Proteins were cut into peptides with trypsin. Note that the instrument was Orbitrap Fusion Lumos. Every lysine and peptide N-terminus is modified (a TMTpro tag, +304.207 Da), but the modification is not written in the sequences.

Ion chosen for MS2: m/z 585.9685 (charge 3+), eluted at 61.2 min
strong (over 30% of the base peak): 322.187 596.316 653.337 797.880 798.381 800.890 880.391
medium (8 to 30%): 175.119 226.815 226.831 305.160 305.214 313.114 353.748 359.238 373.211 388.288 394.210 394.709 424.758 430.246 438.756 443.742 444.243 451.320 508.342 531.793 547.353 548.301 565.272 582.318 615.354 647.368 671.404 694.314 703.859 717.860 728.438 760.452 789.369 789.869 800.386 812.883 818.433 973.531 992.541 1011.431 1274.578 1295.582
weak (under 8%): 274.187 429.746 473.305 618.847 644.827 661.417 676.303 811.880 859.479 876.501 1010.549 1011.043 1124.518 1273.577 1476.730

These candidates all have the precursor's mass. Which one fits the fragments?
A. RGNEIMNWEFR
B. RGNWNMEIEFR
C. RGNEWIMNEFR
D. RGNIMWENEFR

The answer is D. The matched b and y ions number 6 for A, 6 for B, 8 for C and 14 for D.

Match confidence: very high
Assignments: {"y2": 322.187, "b8++": 653.337, "y6": 880.391, "b7++": 596.316, "b3-NH3": 615.354, "b9++": 717.860, "y4": 565.272, "y7": 1011.431, "b5++": 438.756, "y1": 175.119, "y5": 694.314, "y10": 1295.582, "b6++": 531.793, "b5-NH3++": 430.246, "intact tag": 305.214, "b4-NH3": 728.438, "y2-NH3": 305.160, "b5-NH3": 859.479, "b5": 876.501, "y8": 1124.518, "b8-NH3++": 644.827, "b5-H2O++": 429.746, "y5-H2O": 676.303}